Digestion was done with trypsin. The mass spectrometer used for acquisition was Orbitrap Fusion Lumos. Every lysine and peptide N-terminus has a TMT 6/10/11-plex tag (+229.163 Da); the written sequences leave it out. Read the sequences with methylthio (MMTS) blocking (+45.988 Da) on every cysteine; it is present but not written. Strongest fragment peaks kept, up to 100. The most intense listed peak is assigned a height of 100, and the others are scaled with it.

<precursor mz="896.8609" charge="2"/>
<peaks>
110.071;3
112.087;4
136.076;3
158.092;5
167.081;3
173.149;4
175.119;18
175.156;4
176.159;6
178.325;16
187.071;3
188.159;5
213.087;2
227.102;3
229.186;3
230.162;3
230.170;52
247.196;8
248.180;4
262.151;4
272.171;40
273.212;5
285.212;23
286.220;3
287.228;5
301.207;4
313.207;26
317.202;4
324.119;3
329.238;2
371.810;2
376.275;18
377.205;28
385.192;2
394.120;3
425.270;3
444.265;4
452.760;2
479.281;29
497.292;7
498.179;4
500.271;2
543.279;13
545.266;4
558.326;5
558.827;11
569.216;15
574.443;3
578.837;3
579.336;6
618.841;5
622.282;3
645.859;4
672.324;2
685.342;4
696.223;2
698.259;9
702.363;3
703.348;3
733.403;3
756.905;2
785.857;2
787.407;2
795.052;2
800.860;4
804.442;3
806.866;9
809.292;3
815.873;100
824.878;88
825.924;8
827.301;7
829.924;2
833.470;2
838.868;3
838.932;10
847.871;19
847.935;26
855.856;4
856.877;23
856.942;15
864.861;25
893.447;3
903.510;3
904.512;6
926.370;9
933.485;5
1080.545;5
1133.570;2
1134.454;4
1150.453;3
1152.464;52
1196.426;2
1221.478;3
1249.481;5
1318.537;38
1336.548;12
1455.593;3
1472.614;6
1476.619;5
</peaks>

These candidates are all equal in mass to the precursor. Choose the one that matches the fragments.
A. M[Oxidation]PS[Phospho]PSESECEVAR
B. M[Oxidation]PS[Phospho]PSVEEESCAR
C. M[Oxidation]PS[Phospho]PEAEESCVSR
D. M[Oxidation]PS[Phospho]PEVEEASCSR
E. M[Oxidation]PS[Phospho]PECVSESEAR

M[Oxidation]PS[Phospho]PEVEEASCSR (D).

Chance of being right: 99%
Ion assignments:
ion	m/z
y10	1152.46
intact tag	230.17
y12-H3PO4	1318.54
b1	377.21
precursor-CH4SO++	864.86
precursor-H3PO4++	847.87
y1	175.12
y5	569.22
b3-H3PO4	543.28
y6	698.26
y8	926.37
y7	827.30
y1-NH3	158.09
y2	262.15
y4	498.18
imm(R-NH3)	112.09
y10-H2O	1134.45
y3-NH3	394.12
y7-H2O	809.29
y11-H3PO4	1221.48